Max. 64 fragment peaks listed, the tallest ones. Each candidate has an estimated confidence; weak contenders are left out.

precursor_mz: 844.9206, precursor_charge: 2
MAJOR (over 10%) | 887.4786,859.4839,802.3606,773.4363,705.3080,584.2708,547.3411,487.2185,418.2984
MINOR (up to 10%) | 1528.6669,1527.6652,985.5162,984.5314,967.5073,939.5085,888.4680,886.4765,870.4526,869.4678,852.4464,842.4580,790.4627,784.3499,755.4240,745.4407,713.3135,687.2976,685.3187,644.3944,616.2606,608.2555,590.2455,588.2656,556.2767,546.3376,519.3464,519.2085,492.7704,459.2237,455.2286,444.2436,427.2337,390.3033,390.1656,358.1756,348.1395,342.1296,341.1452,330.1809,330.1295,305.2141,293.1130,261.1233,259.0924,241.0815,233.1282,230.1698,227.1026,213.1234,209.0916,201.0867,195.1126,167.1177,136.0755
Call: [TMTpro]-LEPENPPPYEEA [near certain, 99%]
Modified residues: a TMTpro tag on the N-terminus; Monoisotopic mass: 1687.8266 Da; Intensity explained: 90%; Backbone bonds with an ion: 8 of 11; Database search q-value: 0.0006; Neutral mass: 1687.827 Da; Specificity: one end was not made by the enzyme; Order taken from the database: P8-Y9, E10-A12
Assigned peaks:
ion	m/z
y3	348.1395
y5	608.2555
y6	705.3080
y7	802.3606
b1	418.2984
b2	547.3411
b3	644.3944
b4	773.4363
b5	887.4786
b6	984.5314
y2-H2O	201.0867
y3-H2O	330.1295
y5-H2O	590.2455
y6-H2O	687.2976
y7-H2O	784.3499
b4-H2O	755.4240
b5-H2O	869.4678
b5-NH3	870.4526
b6-NH3	967.5073
a1	390.3033
a2	519.3464
a4	745.4407
a5	859.4839
int(PP-CO)	167.1177
int(PP)	195.1126
int(EP-H2O)	209.0916
int(EP)	227.1026
int(PY-CO)	233.1282
int(EE-H2O)	241.0815
int(EE)	259.0924
int(PY)	261.1233
int(YE)	293.1130
int(PEN)	341.1452
int(PPY)	358.1756
int(PYE)	390.1656
int(PPPY)	455.2286
int(PPYE)	487.2185
int(PYEE)	519.2085
int(PPPYE)	584.2708
int(PPYEE)	616.2606
int(PPPYEE)	713.3135
imm(Y)	136.0755
intact tag	305.2141

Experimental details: The sample comes from Mus musculus. Recorded for this sample: extract: streptavidin-enriched biotinylated proteins; fraction: fraction 1. The digest was prepared with trypsin. Method used for fragmentation: HCD.